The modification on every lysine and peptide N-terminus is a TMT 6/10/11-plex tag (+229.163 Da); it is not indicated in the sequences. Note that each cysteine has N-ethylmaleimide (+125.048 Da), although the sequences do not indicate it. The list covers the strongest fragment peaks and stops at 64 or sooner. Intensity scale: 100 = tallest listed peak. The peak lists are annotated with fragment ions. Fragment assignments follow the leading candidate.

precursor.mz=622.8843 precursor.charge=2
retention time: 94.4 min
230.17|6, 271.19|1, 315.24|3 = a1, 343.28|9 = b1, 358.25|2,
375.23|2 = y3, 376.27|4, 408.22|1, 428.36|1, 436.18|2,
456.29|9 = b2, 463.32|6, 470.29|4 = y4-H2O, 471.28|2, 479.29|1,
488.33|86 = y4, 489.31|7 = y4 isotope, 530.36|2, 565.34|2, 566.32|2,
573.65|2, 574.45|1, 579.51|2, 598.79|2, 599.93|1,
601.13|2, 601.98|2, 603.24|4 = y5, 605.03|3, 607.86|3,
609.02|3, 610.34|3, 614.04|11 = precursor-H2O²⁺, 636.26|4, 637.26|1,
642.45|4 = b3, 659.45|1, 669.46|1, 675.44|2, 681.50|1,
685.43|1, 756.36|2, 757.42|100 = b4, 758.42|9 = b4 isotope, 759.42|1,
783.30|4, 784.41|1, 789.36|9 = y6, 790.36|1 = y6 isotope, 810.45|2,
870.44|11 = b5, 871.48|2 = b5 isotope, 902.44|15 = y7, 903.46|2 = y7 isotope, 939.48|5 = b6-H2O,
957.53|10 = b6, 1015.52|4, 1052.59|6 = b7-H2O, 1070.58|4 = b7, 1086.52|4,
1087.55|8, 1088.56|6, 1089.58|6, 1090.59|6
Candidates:
#1 LLWDISLR: near certain, 99%
PTMs: only the fixed ones
Formula: C56[13C]4H98N13[15N]O14
Calculated mass: 1243.7491 Da
Cleavages seen: 7 of 7
Measured neutral mass: 1243.754 Da
Order not fixed by the main ion series: none

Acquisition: The sample was prepared from Mus musculus. Protein cleavage by trypsin. MS instrument: LTQ Orbitrap Velos | fragmentation: CID. Fragment masses are of low resolution, good to about 0.5 m/z.